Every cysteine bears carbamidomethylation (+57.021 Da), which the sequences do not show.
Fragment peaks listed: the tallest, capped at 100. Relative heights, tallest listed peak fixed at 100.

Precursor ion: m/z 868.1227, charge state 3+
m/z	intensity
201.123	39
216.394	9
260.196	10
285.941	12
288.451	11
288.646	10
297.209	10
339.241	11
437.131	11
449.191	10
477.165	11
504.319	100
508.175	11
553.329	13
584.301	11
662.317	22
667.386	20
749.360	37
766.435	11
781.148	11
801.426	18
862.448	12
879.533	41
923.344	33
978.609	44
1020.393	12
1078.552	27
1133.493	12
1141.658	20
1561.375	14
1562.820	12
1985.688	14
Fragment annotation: 504.319 = y4, 978.609 = y8, 879.533 = y7, 201.123 = b2, 1141.658 = y9, 667.386 = y5, 862.448 = prec-NH3+++, 766.435 = y6, 339.241 = int PLK, 260.196 = y2
Assignment: VTPGFM(+15.99)TDEEPLKYVIVYPFIK
Est. probability: 0.90
Other candidates: nothing close
PTMs: oxidation on M6 | Formula: C125H188N24O34S | Calculated monoisotopic mass: 2601.3441 Da | Mass error: +0.9 ppm | Intensity explained: 48% | Cleavages seen: 8 of 21 | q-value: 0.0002 | Source protein: Putative chlorite dismutase (NVIE_029620, A0A060HQ41) | Species: Nitrososphaera viennensis

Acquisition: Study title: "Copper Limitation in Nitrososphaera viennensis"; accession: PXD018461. organism=Nitrososphaera viennensis EN76. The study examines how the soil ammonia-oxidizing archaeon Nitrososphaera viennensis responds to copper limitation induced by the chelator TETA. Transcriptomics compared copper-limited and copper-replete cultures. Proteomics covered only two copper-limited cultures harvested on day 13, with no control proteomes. The peptides come from proteins digested with trypsin. Tandem mass spectra were obtained on Q Exactive Plus. Fragment peaks have been charge-reduced to 1+ wherever their charge could be determined.